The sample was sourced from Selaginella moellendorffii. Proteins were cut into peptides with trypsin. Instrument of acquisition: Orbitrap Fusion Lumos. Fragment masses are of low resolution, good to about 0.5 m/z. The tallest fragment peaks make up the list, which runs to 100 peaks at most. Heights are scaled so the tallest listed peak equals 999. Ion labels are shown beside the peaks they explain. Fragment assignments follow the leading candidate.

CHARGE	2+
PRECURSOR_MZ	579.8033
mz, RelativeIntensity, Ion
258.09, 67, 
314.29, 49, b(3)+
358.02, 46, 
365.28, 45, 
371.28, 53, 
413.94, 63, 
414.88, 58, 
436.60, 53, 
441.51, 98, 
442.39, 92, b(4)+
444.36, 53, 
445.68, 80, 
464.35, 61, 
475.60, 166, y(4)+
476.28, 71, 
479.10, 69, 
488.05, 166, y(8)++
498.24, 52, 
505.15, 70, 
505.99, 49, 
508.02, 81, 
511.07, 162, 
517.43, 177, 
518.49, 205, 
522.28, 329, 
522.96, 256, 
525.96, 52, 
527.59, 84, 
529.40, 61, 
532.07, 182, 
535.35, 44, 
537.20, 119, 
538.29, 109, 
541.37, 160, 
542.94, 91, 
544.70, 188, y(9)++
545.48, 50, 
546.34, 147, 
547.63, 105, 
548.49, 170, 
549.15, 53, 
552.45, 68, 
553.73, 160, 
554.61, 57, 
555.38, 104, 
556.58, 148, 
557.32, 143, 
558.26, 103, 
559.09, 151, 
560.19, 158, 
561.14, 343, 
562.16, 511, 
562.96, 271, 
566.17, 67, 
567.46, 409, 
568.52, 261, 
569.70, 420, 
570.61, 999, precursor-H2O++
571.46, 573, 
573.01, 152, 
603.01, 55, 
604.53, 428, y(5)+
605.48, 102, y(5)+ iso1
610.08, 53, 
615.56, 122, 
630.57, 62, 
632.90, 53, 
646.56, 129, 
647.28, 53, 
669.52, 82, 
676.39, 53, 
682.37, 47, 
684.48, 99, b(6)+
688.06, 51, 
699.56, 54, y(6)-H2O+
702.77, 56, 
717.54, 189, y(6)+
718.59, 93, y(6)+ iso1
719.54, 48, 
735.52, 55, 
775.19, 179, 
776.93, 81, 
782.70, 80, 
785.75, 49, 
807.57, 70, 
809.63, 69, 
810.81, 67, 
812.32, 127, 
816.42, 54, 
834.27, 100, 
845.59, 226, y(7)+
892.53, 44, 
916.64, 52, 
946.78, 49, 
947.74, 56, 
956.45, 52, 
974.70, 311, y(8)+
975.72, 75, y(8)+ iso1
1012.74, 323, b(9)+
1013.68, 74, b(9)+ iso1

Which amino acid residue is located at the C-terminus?
Lysine [K].

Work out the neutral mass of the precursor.
M = (m/z − 1.00728) × 2 = 1157.592 Da.

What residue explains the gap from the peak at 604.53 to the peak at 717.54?
Between the peaks lies a gap of 113.01, matching leucine or isoleucine (L/I), for which the residue mass is 113.08.

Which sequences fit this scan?
ALEQLEQAEK
Match probability: 99%

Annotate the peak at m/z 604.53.
The ion at m/z 604.53 is y(5)+, corresponding to the last 5 residues (EQAEK), charge 1+.

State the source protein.
Superoxide dismutase (SELMODRAFT_231474, D8RG13), residues 53 to 62.

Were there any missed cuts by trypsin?
The peptide contains none.